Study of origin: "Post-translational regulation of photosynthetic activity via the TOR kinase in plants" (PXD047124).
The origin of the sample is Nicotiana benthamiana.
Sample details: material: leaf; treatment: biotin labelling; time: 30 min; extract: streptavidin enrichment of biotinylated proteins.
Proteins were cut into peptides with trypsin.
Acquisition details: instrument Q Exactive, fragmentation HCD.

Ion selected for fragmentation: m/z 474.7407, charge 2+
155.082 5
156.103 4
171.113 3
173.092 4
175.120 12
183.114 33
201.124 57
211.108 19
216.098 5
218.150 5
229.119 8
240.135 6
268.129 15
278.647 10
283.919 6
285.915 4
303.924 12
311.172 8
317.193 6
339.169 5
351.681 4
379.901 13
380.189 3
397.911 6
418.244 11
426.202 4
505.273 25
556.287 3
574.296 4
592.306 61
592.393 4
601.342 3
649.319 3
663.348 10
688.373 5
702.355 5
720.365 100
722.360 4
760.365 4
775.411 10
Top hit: EVGASSTAAR
Probability: 0.99
PTMs: none; Formula: C37H65N13O16; Monoisotopic mass: 947.4672 Da; Precursor mass error: -0.4 ppm; Bond coverage: 7 of 9
Peak identities: y8 720.37 | y6 592.31 | a2 201.12 | y5 505.27 | b2-H2O 211.11 | b3-H2O 268.13 | y1 175.12 | y4 418.24 | y7 663.35 | b2 229.12 | y3 317.19 | b4-H2O 339.17 | GAS internal 216.10 | y8-H2O 702.36 | TA-H2O internal 155.08 | b5-H2O 426.20 | y8-H2O++ 351.68 | TA internal 173.09 | y6-H2O 574.30